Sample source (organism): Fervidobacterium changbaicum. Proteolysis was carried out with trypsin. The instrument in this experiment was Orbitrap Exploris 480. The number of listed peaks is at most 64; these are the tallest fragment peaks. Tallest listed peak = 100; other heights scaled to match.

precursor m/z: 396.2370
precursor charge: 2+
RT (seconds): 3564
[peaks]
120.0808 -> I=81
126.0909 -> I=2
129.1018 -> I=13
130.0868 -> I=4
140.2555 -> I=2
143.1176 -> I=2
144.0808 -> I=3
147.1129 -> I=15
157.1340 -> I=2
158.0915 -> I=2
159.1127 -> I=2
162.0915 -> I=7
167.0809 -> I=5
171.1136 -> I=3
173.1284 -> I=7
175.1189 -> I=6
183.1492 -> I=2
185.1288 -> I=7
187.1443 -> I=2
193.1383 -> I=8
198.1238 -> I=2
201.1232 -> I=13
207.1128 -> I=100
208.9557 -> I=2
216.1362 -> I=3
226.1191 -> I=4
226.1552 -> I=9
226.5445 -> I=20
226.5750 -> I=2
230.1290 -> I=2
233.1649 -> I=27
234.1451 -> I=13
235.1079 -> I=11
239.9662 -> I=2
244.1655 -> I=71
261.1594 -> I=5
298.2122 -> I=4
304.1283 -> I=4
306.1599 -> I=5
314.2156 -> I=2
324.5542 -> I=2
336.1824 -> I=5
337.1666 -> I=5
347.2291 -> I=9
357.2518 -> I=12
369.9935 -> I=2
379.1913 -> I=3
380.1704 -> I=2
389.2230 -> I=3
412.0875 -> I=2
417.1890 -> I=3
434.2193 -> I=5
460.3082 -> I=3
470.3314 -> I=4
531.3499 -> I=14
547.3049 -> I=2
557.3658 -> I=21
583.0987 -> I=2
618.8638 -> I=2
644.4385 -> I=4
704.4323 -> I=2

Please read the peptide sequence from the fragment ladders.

The neutral mass of the precursor (m/z 396.2370, 2+) is 790.459 Da.

y ladder as read from the C-terminus, with water plus a proton (19.018) as the base:
y1 147.1129: +128.0951 = K
y2 244.1655: +97.0526 = P
y3 357.2518: +113.0863 = L/I
y4 470.3314: +113.0796 = L/I
y5 557.3658: +87.0344 = S
y6 704.4323: +147.0665 = F
Step from the final y ion to the whole peptide (MH+): 87.03 = S

SFSILPK, calculated mass 790.459 Da, is the peptide that was matched. Note that the steps do not separate L from I.

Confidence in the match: 99%
Identified fragments: 120.0808 -> immonium F, 129.1018 -> y1-18, 130.0868 -> y1-17, 147.1129 -> y1, 173.1284 -> int SI-28, 201.1232 -> int SI, 207.1128 -> a2, 226.1552 -> y2-18, 235.1079 -> b2, 244.1655 -> y2, 304.1283 -> b3-18, 357.2518 -> y3, 470.3314 -> y4, 557.3658 -> y5, 704.4323 -> y6